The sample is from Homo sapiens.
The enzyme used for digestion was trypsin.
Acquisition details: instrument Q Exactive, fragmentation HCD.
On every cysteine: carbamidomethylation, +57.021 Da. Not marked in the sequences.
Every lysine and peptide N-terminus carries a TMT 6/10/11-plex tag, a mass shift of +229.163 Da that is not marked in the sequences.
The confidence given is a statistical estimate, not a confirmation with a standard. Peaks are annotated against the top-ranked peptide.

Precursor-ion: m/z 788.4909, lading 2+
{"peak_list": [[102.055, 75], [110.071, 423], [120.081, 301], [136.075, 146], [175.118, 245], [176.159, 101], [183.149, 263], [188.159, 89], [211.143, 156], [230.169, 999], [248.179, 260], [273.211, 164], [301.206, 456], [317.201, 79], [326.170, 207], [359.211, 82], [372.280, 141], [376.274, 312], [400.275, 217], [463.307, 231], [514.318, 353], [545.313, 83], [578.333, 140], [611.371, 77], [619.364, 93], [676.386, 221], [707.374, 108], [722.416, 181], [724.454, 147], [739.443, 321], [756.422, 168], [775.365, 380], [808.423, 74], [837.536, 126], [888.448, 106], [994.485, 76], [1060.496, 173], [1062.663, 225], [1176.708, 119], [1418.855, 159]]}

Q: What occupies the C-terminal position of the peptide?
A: R, arginine.

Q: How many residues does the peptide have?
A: 13 residues in total.

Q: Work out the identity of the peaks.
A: 175.118 y1, 230.169 whole tag, 273.211 a1, 301.206 b1, 372.280 a2, 400.275 b2, 514.318 b3, 611.371 b4, 722.416 y7-NH3, 724.454 b5, 739.443 y7, 837.536 b6, 1062.663 y10, 1176.708 y11

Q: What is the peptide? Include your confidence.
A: {"AVNPIIPPTGLVR": "99%"}

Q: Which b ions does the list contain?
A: b1, b2, b3, b4, b5 and b6.

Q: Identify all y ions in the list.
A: y1, y7, y10 and y11.

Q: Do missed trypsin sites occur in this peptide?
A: The peptide contains none.

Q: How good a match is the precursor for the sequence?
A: Calculation gives m/z 788.4928, hence an error of -2.4 ppm.